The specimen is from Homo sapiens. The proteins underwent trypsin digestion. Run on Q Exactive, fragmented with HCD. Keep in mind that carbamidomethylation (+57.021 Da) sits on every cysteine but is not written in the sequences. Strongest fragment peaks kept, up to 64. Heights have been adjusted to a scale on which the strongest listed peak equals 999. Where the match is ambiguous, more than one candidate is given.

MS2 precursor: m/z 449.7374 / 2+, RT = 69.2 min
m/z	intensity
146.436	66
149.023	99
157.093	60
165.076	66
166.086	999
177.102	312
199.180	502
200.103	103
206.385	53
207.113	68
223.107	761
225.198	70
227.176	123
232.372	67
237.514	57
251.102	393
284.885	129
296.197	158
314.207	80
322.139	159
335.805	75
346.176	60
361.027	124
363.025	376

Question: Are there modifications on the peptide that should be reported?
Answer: Negative.

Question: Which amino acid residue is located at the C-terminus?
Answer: Phenylalanine [F].

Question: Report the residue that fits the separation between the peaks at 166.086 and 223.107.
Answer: Difference 57.021, in line with glycine (G) (residue mass 57.021).

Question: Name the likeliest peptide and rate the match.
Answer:
1) IISYAQGF (probable)

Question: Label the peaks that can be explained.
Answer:
166.086	y1
199.180	a2
200.103	internal AQ
223.107	y2
227.176	b2
251.102	internal SY
296.197	b3-18
314.207	b3
322.139	internal SYA